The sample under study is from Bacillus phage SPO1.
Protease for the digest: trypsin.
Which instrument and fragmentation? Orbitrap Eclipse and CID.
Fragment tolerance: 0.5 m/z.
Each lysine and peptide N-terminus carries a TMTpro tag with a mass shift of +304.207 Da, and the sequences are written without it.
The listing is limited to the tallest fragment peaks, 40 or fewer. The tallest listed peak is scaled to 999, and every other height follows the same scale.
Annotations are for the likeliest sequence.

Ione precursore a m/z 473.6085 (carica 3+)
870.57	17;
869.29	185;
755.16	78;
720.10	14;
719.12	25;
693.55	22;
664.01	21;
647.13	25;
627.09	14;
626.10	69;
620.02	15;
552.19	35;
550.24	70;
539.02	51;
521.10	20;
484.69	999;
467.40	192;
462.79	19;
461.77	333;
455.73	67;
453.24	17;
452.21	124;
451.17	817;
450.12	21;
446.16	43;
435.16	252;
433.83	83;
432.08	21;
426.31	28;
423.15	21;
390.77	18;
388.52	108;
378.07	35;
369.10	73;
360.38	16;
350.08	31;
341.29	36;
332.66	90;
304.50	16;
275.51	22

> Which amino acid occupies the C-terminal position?
K, that is, lysine.

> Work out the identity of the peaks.
- 275.51: y2^2
- 332.66: y3^2
- 369.10: b4-H2O^2
- 378.07: b4^2
- 388.52: y4-NH3^2 or y4-H2O^2
- 435.16: b5^2
- 451.17: y1
- 452.21: y1+i
- 467.40: p-H2O^3
- 484.69: b6^2
- 539.02: b2
- 550.24: y2
- 626.10: b3
- 627.09: b3+i
- 755.16: b4
- 869.29: b5

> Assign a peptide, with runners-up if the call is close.
SFSENVK - 95%

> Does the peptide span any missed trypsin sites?
The peptide contains none.

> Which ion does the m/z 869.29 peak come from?
Ion b5 is the peak at m/z 869.29: the first 5 residues (SFSEN), charge 1+.